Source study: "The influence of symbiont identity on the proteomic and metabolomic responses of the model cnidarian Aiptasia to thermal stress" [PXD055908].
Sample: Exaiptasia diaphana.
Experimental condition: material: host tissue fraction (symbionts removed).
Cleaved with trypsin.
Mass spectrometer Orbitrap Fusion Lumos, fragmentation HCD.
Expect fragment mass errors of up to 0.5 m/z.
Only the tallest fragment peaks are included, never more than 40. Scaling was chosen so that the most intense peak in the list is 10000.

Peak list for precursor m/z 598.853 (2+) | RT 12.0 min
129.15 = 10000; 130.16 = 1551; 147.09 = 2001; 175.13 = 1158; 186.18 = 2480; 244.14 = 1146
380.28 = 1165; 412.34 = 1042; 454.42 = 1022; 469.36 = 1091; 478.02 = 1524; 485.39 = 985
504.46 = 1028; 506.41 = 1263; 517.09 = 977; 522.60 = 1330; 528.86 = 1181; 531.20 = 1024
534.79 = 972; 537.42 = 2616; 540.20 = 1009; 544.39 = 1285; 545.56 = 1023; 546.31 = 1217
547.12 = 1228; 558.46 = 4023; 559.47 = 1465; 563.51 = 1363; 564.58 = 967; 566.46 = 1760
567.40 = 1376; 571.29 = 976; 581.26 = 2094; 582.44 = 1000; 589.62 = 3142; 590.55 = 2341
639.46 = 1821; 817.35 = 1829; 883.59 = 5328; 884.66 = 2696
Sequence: (cam)-AGKPIDPSKVK [very low]
Precursor neutral mass: 1195.691 Da
Labelled peaks:
147.09 → y(1)
558.46 → y(5)
883.59 → y(8)
129.15 → b(1)
186.18 → b(2)
639.46 → b(6)
412.34 → b(8)++
506.41 → b(5)-H2O or y(9)++
589.62 → prec-H2O++
559.47 → y(5) isotope
884.66 → y(8) isotope